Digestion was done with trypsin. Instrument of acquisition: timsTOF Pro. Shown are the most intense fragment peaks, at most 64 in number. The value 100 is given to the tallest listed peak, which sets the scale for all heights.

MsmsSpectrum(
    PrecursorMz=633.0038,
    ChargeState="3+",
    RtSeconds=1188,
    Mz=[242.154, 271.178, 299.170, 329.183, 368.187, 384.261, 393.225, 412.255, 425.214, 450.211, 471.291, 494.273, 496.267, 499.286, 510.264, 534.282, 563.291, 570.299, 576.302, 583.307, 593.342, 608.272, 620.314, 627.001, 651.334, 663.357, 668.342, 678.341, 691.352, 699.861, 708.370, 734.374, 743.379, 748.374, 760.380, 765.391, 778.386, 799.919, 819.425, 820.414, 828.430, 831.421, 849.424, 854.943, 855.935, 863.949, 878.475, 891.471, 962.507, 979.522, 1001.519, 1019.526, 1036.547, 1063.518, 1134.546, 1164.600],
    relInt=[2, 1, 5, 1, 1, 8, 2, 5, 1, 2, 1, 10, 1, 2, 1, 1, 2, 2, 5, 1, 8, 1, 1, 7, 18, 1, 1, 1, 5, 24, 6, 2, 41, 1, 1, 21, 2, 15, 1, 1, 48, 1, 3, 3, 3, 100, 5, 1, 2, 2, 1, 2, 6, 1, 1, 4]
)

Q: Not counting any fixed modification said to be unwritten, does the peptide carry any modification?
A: No modification to report.

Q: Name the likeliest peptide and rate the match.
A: GIAGISPHQGTIGDVTFAR
Probability correct: 99%

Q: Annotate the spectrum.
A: 271.178 a4, 299.170 b4, 329.183 internal AGIS, 384.261 a5, 393.225 y3, 412.255 b5, 450.211 internal SPHQ, 471.291 a6, 494.273 y4, 499.286 b6, 510.264 b11++, 576.302 y17+++, 593.342 y5, 627.001 precursor-H2O+++, 651.334 y12++, 699.861 y13++, 708.370 y6, 734.374 y14-H2O++, 743.379 y14++, 765.391 y7, 799.919 y15++, 819.425 y16-H2O++, 828.430 y16++, 854.943 y17-H2O++, 863.949 y17++, 878.475 y8, 979.522 y9, 1001.519 b11-H2O, 1019.526 b11, 1036.547 y10, 1164.600 y11